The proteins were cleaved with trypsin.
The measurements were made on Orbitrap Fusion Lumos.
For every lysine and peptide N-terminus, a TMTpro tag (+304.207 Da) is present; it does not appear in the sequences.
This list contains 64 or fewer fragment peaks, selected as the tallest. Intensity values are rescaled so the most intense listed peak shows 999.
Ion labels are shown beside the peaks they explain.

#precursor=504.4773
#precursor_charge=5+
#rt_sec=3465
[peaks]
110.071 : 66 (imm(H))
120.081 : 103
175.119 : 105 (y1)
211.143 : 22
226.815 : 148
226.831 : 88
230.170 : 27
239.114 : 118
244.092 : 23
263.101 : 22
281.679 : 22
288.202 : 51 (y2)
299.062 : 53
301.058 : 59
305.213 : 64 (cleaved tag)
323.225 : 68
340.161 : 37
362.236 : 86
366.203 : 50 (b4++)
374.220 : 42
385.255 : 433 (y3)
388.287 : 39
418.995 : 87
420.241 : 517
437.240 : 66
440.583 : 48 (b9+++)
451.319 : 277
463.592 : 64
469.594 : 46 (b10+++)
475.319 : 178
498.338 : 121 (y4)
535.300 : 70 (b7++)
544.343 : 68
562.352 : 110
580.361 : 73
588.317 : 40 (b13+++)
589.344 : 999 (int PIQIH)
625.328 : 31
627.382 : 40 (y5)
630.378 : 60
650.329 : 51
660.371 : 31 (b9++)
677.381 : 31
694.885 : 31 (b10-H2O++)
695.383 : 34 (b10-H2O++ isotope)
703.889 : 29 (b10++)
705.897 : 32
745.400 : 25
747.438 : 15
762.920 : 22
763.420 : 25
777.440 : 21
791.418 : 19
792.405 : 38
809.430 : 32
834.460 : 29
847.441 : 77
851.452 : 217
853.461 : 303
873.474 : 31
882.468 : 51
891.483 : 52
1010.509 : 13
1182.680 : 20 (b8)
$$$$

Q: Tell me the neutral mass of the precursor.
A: 2517.350 Da, where the mass equals 5 times (m/z − 1.00728).

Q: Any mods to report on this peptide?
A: No reportable modification.

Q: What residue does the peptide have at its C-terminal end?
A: That is arginine (R).

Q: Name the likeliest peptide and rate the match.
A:
  THTSPIQIHSLENEELPLR: 0.99
Probably mixed in: GLSQGSGVAFDNEK, 4+, precursor 505.03. Ions: 451.319 -> y1 | 475.319 -> b2 | 562.352 -> b3 | 580.361 -> y2 | 809.430 -> y4 | 834.460 -> b6 | 891.483 -> b7